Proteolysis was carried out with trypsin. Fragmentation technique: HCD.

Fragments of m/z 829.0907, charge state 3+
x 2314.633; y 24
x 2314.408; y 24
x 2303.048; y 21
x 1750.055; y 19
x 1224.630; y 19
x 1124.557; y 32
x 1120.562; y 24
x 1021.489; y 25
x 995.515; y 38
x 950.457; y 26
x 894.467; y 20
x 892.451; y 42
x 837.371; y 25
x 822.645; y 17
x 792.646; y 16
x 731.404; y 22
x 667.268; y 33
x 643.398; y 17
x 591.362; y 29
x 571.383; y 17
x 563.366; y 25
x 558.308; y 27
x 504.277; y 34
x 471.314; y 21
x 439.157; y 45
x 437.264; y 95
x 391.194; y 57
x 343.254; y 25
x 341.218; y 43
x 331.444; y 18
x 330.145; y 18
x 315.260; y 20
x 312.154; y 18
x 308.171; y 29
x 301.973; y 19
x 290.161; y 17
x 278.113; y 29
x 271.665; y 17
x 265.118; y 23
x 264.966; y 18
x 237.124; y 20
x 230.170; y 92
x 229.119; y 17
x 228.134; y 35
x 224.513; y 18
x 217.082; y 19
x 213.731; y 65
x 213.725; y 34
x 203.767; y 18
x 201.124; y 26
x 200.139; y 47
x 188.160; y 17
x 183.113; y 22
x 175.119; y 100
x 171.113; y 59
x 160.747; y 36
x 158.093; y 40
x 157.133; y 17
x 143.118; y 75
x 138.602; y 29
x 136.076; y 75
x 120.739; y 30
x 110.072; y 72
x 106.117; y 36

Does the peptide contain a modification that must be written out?
No, none to report.

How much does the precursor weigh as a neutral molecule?
2484.250 Da, i.e. (m/z − 1.00728) × 3.

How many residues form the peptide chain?
23 residues long.

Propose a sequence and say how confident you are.
VAIGIHGEDIDAAVETYNLLSER, probability 0.98

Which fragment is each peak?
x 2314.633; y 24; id unknown
x 2314.408; y 24; id unknown
x 2303.048; y 21; id unknown
x 1750.055; y 19; id unknown
x 1224.630; y 19; id unknown
x 1124.557; y 32; id y9
x 1120.562; y 24; id b11
x 1021.489; y 25; id unknown
x 995.515; y 38; id y8
x 950.457; y 26; id unknown
x 894.467; y 20; id y7
x 892.451; y 42; id b9
x 837.371; y 25; id unknown
x 822.645; y 17; id unknown
x 792.646; y 16; id unknown
x 731.404; y 22; id y6
x 667.268; y 33; id unknown
x 643.398; y 17; id unknown
x 591.362; y 29; id b6
x 571.383; y 17; id unknown
x 563.366; y 25; id a6
x 558.308; y 27; id unknown
x 504.277; y 34; id y4
x 471.314; y 21; id unknown
x 439.157; y 45; id int. HGED
x 437.264; y 95; id unknown
x 391.194; y 57; id y3
x 343.254; y 25; id unknown
x 341.218; y 43; id b4
x 331.444; y 18; id unknown
x 330.145; y 18; id unknown
x 315.260; y 20; id unknown
x 312.154; y 18; id unknown
x 308.171; y 29; id int. GIH
x 301.973; y 19; id unknown
x 290.161; y 17; id unknown
x 278.113; y 29; id unknown
x 271.665; y 17; id unknown
x 265.118; y 23; id unknown
x 264.966; y 18; id unknown
x 237.124; y 20; id unknown
x 230.170; y 92; id unknown
x 229.119; y 17; id unknown
x 228.134; y 35; id unknown
x 224.513; y 18; id unknown
x 217.082; y 19; id unknown
x 213.731; y 65; id unknown
x 213.725; y 34; id unknown
x 203.767; y 18; id unknown
x 201.124; y 26; id unknown
x 200.139; y 47; id unknown
x 188.160; y 17; id unknown
x 183.113; y 22; id unknown
x 175.119; y 100; id y1
x 171.113; y 59; id b2
x 160.747; y 36; id unknown
x 158.093; y 40; id y1-NH3
x 157.133; y 17; id unknown
x 143.118; y 75; id a2
x 138.602; y 29; id unknown
x 136.076; y 75; id immonium Y
x 120.739; y 30; id unknown
x 110.072; y 72; id immonium H
x 106.117; y 36; id unknown

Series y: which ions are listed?
y1, y3, y4, y6, y7, y8 and y9.

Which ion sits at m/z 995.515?
For m/z 995.515, the assignment is y8: the last 8 residues (TYNLLSER), charge 1+.

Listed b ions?
b2, b4, b6, b9 and b11.

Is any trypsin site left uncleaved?
Zero.